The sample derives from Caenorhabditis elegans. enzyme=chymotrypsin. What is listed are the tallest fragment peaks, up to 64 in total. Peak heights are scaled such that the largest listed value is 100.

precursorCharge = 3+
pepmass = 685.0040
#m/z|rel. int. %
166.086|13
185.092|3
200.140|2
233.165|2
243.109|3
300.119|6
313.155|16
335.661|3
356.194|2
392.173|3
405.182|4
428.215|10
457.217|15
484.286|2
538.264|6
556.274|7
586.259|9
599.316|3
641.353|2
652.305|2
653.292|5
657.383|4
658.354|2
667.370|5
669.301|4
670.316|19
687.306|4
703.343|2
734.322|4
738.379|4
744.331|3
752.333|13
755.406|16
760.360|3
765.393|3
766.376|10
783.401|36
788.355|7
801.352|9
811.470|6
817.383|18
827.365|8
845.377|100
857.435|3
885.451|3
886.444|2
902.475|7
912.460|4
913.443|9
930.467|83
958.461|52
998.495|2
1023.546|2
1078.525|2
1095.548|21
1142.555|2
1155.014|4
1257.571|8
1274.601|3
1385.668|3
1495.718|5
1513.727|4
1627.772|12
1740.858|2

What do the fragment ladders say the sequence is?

A precursor at m/z 685.0040 with charge 3+ means a neutral mass of 2051.990 Da.

With water plus a proton (19.018) as the starting point, the y ladder from the C-terminus reads:
y1 166.086: +147.068 = F
y2 313.155: +147.069 = F
y? 998.495: +685.340 = an unassigned stretch
y? 1095.548: +97.053 = P
Remaining mass between the last y ion and MH+: 957.45 = an unassigned stretch

We read the b series from the N-terminus, starting from a proton (1.007):
b? 457.217: +456.210 = an unassigned stretch
b? 586.259: +129.042 = E
b? 687.306: +101.047 = T
b? 788.355: +101.049 = T
b? 845.377: +57.022 = G
b? 958.461: +113.084 = L/I
b? 1142.555: +184.094 = tentatively P + S, order unknown
b? 1257.571: +115.016 = D
b? 1385.668: +128.097 = K
b? 1513.727: +128.059 = Q
b? 1627.772: +114.045 = N
b? 1740.858: +113.086 = L/I
End of the b ladder to MH+ - H2O: 294.13 = perhaps F + F

Between the cleavages of b 1142.555 and y 998.495, by the precursor mass: 87.05 = S

So far the sequence reads <gap 456.210>ETTGLPSDKQNLFF, with masses in place of the unread parts. Read L as L or I.

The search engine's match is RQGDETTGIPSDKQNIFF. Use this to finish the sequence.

- RQGD: calculated 456.208, observed 456.210
The peptide's calculated mass is 2051.991 Da.

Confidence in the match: high
Interpreted peaks: [(166.09, "y1 +F"), (313.16, "y2 +F"), (998.50, "y8"), (1095.55, "y9 +P"), (457.22, "b4"), (586.26, "b5 +E"), (687.31, "b6 +T"), (788.36, "b7 +T"), (845.38, "b8 +G"), (958.46, "b9 +I"), (1142.56, "b11 +PS"), (1257.57, "b12 +D"), (1385.67, "b13 +K"), (1513.73, "b14 +Q"), (1627.77, "b15 +N"), (1740.86, "b16 +I"), (1078.53, "y9-NH3"), (669.30, "b6-H2O"), (827.37, "b8-H2O"), (1495.72, "b14-H2O"), (760.36, "a7"), (817.38, "a8"), (930.47, "a9"), (185.09, "internal PS"), (243.11, "internal QN"), (300.12, "internal PSD"), (356.19, "internal QNI"), (428.22, "internal PSDK"), (484.29, "internal KQNI"), (556.27, "internal PSDKQ"), (670.32, "internal PSDKQN")]